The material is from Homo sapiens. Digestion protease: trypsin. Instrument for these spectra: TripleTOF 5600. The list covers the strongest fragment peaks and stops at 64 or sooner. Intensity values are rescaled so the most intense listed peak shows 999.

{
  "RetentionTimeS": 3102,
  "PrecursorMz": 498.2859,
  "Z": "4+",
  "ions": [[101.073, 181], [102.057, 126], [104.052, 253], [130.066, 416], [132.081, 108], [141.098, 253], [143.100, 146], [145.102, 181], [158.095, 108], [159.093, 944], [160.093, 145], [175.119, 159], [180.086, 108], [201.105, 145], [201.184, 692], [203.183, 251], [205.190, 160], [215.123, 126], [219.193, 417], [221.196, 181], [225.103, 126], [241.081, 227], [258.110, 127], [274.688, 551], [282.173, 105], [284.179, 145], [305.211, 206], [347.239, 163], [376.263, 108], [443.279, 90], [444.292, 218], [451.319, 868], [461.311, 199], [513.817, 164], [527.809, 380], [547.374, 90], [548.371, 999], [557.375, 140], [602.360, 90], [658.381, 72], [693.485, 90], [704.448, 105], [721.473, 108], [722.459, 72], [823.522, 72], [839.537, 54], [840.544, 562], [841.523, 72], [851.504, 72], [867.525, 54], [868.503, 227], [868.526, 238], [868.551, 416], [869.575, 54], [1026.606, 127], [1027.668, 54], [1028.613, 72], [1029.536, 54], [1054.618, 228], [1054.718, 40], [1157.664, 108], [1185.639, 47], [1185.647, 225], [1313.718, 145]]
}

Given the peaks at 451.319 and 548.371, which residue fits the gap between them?
Between the peaks lies a gap of 97.052, matching proline (P), for which the residue mass is 97.053.

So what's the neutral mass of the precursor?
Subtract 1.00728 from the m/z and multiply the result by 4: 1989.114 Da.

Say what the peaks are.
451.319 y1+ | 548.371 y2+ | 274.688 y2++ | 461.311 b1+ | 721.473 b3+ | 868.526 b4+ | 1054.618 b5+ | 527.809 b5++ | 1185.647 b6+ | 1313.718 b7+ | 557.375 b2-NH3+ | 704.448 b3-NH3+ | 851.504 b4-NH3+ | 840.544 a4+ | 1157.664 a6+ | 258.110 internal QE | 104.052 imm. M | 159.093 imm. W | 305.211 whole tag

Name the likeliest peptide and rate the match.
[iTRAQ8plex]-RLFFWMQEPK[iTRAQ8plex] - 99%

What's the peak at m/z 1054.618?
Peak at m/z 1054.618, assigned b5+: the first 5 residues (RLFFW), charge 1+.

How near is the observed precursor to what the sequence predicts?
The theoretical value, m/z 498.2853, yields a relative error of +1.3 ppm.

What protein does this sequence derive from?
Proteasomal ubiquitin receptor ADRM1 (ADRM1, Q16186), residues 104 to 113.

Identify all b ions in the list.
b1, b3, b4, b5, b6 and b7.